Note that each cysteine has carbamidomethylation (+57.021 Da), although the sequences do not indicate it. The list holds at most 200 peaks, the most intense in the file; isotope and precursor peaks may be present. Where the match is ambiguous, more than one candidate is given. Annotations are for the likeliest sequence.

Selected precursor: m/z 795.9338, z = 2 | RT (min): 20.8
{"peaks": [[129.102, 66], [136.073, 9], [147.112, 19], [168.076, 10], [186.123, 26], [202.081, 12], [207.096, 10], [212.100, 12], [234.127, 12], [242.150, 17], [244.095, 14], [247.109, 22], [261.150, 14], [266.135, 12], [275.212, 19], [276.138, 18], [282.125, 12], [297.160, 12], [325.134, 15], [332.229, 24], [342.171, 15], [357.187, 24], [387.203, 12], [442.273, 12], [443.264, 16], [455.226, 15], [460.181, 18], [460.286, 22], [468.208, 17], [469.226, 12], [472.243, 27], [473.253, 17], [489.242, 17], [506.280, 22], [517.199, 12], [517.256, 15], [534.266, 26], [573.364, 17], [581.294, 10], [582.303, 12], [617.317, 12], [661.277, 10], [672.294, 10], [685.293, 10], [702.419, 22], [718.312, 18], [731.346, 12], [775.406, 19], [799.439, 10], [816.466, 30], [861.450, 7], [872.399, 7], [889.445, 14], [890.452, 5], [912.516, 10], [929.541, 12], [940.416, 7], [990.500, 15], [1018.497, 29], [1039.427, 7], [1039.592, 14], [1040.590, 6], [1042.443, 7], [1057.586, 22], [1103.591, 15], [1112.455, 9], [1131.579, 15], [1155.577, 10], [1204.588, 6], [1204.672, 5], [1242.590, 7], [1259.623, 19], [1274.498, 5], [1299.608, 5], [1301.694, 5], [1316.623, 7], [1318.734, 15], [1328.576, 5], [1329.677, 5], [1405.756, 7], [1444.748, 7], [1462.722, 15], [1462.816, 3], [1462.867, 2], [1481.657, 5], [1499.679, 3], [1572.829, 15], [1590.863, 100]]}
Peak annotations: 129.102 -> y1-H2O | 147.112 -> y1 | 186.123 -> b2 | 275.212 -> y2 | 332.229 -> y3 | 387.203 -> b4 | 442.273 -> y4-H2O | 443.264 -> y4-NH3 | 460.286 -> y4 | 534.266 -> b5 | 573.364 -> y5 | 702.419 -> y6 | 775.406 -> b7 | 799.439 -> y7-NH3 | 816.466 -> y7 | 889.445 -> b8 | 890.452 -> b8 isotope | 912.516 -> y8-NH3 | 929.541 -> y8 | 990.500 -> a9 | 1018.497 -> b9 | 1039.592 -> y9-H2O | 1040.590 -> y9-H2O isotope | 1057.586 -> y9 | 1131.579 -> b10 | 1204.672 -> y10 | 1242.590 -> b11-NH3 | 1259.623 -> b11 | 1299.608 -> b12-NH3 | 1301.694 -> y11-NH3 | 1318.734 -> y11 | 1405.756 -> y12 | 1444.748 -> b13 | 1590.863 -> prec
Leading candidate: KGSNFQLNELQGKK, probability 0.99
Modifications: none; Chemical formula: C69H115N21O22; Calculated mass: 1589.8526 Da; Precursor error: +0.3 ppm; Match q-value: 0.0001; Measured neutral mass: 1589.853 Da; Order taken from the database: K1-G2

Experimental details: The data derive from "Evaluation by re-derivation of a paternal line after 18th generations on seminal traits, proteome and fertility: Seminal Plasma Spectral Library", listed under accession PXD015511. Sample source (organism): Oryctolagus cuniculus. Sample conditions: strain: paternal line R; material: seminal plasma; extract: 1D SDS-PAGE gel slices, in-gel trypsin digest. Digestion protease: trypsin. The instrument was TripleTOF 5600.